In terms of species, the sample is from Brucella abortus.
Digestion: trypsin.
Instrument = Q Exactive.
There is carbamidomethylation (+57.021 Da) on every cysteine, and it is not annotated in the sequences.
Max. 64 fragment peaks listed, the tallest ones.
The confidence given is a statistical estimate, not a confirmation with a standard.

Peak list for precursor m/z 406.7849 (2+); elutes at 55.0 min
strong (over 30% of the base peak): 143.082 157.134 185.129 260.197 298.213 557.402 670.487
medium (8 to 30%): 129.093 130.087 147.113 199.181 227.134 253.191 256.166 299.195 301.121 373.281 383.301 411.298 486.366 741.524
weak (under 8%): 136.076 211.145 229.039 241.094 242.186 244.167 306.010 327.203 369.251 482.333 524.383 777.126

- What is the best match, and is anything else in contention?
  AAIALLLK
Match probability: 99%

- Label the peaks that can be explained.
  130.087 is y1-NH3; 143.082 is b2; 147.113 is y1; 157.134 is int AI-CO; 185.129 is int AI; 242.186 is y2-H2O; 256.166 is b3; 260.197 is y2; 298.213 is int IAL; 327.203 is b4; 369.251 is int AIAL; 373.281 is y3; 411.298 is int IALL; 486.366 is y4; 557.402 is y5; 670.487 is y6; 741.524 is y7

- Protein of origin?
  Probable GTP-binding protein EngB (engB, Q576T9), residues 232 to 239.